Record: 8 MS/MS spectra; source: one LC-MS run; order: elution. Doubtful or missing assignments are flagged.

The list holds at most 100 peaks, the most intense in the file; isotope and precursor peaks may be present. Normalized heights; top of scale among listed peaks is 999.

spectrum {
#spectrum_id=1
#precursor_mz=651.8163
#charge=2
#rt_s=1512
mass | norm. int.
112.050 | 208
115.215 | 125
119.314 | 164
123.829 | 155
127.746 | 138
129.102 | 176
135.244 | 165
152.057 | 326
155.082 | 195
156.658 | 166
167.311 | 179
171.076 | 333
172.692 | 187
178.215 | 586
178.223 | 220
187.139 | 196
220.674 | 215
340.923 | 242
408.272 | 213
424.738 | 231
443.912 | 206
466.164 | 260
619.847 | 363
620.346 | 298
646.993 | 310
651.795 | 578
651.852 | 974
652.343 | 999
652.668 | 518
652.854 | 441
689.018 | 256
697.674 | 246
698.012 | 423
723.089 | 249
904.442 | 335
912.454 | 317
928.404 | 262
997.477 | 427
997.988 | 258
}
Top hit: unassigned

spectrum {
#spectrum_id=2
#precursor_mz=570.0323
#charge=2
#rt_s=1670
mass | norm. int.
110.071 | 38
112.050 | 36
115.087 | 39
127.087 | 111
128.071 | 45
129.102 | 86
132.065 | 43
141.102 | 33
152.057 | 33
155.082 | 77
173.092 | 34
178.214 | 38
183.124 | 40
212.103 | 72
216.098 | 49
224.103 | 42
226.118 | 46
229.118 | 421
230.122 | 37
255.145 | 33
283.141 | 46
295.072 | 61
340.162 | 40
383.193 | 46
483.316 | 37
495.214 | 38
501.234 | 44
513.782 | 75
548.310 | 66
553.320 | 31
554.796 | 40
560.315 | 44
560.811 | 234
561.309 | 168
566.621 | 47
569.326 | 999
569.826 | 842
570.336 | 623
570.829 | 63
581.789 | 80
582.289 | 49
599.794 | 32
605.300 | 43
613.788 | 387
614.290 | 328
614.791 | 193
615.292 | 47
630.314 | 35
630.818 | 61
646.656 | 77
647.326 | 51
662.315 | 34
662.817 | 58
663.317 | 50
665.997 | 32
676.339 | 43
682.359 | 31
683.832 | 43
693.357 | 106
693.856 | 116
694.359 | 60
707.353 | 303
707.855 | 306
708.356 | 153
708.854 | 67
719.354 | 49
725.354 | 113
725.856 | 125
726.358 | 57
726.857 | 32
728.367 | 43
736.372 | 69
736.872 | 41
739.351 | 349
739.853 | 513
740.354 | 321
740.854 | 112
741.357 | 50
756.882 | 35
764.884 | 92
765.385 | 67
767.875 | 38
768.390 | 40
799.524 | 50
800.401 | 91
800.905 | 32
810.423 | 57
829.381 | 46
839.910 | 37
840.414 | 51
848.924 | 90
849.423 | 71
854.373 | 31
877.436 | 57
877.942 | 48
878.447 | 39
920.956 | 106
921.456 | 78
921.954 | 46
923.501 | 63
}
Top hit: not identified

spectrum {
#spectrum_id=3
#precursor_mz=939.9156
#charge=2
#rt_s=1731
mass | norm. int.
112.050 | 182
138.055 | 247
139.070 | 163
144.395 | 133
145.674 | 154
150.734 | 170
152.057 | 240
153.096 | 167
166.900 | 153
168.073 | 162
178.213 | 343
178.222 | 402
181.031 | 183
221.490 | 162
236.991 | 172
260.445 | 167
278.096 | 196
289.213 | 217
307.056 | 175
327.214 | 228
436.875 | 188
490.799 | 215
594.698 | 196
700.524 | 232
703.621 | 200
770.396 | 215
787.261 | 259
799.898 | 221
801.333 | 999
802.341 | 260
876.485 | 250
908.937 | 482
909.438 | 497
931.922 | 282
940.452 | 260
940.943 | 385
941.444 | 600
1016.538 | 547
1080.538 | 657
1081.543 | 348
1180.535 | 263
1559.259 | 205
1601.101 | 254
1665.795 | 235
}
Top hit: unidentified

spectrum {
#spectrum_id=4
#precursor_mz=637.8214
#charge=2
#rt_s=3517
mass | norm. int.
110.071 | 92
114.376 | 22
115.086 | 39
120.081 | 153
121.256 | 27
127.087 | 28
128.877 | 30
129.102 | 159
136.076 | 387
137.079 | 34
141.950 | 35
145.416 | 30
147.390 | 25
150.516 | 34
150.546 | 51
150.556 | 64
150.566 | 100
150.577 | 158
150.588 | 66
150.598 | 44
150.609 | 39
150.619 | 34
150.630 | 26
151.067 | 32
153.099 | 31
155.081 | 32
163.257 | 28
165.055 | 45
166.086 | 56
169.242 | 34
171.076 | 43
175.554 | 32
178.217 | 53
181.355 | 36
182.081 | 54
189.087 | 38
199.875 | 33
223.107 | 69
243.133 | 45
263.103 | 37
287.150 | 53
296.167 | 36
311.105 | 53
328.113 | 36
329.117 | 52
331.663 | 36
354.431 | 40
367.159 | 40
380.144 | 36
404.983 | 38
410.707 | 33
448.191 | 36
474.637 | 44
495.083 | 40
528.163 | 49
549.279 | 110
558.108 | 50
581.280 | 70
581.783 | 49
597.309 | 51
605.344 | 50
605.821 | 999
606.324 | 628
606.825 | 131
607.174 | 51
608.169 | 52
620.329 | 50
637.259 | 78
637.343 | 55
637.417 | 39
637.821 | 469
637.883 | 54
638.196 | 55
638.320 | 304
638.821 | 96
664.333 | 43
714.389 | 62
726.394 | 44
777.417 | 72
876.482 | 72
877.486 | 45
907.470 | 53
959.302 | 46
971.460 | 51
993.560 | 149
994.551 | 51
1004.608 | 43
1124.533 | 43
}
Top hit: no confident match

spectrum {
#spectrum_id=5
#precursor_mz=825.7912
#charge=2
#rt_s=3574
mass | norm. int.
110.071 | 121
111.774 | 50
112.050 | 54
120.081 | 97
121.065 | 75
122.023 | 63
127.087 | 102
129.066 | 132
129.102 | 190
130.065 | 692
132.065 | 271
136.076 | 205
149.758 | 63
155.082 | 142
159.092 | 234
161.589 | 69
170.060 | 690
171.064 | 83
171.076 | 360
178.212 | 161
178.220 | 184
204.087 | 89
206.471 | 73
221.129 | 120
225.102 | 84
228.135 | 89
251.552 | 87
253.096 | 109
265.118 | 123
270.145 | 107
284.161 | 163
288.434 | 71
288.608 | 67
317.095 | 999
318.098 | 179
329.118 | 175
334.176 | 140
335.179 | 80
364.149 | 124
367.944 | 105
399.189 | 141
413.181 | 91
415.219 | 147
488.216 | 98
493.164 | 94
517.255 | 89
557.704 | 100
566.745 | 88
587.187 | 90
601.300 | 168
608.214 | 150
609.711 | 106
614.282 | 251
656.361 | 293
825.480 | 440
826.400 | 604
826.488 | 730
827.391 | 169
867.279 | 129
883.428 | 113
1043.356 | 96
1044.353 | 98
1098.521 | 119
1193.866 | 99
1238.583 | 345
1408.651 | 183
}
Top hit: unidentified

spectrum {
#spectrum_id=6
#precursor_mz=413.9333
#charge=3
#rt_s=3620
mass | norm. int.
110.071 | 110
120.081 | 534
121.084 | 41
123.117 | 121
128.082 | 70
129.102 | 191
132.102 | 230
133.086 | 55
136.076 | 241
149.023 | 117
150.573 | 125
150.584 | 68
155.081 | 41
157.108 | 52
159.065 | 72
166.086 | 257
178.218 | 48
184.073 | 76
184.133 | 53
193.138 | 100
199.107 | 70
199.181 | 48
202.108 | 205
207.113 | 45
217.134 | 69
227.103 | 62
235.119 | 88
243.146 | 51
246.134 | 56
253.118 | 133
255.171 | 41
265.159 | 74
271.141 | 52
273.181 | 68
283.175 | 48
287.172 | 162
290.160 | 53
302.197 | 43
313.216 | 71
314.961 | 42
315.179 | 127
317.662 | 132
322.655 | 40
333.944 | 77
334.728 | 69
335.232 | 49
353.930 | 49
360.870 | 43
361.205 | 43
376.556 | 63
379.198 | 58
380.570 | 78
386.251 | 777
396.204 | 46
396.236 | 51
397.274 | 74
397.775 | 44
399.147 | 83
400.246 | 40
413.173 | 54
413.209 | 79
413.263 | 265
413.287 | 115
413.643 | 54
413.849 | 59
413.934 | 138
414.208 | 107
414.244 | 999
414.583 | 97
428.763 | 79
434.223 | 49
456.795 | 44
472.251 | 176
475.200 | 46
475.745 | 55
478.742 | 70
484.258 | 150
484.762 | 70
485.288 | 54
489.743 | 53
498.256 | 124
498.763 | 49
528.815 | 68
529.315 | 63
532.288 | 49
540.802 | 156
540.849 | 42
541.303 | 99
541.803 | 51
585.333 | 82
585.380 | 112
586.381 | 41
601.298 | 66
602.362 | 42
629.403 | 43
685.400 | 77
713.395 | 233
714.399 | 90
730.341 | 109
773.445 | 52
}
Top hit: not identified

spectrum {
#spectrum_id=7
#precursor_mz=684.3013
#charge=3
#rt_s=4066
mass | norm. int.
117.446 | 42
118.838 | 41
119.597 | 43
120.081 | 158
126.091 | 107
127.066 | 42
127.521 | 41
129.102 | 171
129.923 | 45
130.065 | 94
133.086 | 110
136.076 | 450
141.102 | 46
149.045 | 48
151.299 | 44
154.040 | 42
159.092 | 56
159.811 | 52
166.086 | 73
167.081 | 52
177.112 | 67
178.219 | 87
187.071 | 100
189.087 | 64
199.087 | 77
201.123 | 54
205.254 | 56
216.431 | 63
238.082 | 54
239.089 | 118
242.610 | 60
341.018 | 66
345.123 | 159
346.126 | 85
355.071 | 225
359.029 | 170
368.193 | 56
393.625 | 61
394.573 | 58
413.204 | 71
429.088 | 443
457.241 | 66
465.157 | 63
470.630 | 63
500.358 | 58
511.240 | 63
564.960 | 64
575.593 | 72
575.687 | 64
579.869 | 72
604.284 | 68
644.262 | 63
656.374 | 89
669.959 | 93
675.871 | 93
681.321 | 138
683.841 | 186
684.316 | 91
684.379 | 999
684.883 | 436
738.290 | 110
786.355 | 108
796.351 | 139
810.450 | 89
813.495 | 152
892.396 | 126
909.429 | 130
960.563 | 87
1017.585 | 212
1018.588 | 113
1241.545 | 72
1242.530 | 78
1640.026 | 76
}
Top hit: no reliable match

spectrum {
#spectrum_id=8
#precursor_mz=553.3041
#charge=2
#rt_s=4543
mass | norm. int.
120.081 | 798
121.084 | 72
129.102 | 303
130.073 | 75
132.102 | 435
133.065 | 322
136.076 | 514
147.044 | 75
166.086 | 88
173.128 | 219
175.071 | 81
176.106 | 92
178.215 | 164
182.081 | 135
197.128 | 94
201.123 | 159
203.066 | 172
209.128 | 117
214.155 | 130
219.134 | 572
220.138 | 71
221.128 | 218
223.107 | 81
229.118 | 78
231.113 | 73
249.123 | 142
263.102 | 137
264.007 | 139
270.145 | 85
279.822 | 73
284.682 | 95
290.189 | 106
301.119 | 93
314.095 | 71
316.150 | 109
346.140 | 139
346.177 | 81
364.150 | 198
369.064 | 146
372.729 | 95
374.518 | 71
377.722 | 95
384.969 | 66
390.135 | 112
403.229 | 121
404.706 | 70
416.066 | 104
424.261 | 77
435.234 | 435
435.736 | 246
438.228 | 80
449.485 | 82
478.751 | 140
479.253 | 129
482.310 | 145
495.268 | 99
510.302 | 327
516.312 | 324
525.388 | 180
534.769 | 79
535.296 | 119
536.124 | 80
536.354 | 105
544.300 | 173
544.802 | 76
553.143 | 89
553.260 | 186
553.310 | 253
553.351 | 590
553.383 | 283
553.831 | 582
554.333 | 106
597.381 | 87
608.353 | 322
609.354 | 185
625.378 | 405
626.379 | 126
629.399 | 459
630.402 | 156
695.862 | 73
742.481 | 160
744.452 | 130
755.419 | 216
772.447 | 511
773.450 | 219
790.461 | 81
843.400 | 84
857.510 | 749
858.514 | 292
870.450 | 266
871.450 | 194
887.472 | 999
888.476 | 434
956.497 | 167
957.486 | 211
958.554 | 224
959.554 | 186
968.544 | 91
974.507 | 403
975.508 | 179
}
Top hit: QLRNLFDSI - 85%; or anything else - 15%
Bonds covered: 4 of 8
Stretches of unproven order: Q1-L5
Assigned peaks: 132.102 (y1), 219.134 (y2), 625.378 (b5), 772.447 (b6), 887.472 (b7), 974.507 (b8), 201.123 (y2-H2O), 316.150 (y3-H2O), 495.268 (b4-NH3), 608.353 (b5-NH3), 755.419 (b6-NH3), 377.722 (b6-H2O²⁺), 870.450 (b7-NH3), 435.234 (b7-H2O²⁺), 956.497 (b8-H2O), 957.486 (b8-NH3), 478.751 (b8-H2O²⁺), 214.155 (a2), 597.381 (a5), 744.452 (a6), 544.300 (p-H2O²⁺), 175.071 (internal DS-CO), 203.066 (internal DS), 263.102 (internal FD), 120.081 (F immonium), 121.084 (F immonium isotope), 220.138 (y2 isotope), 435.736 (b7-H2O²⁺ isotope), 479.253 (b8-H2O²⁺ isotope), 544.802 (p-H2O²⁺ isotope), 609.354 (b5-NH3 isotope), 626.379 (b5 isotope), 773.450 (b6 isotope), 871.450 (b7-NH3 isotope), 888.476 (b7 isotope), 975.508 (b8 isotope)

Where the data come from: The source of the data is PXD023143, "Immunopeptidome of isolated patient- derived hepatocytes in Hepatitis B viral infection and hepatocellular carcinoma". The material is from Homo sapiens. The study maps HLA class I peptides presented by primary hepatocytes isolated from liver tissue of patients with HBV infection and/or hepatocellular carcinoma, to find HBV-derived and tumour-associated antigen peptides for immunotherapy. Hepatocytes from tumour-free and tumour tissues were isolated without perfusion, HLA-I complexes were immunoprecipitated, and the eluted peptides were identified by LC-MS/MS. Experimental condition: extract: HLA-I bound peptides (immunoprecipitation). Digestion protocol: none (no protease). The mass spectrometer used was Orbitrap Fusion Lumos, with HCD as the fragmentation method.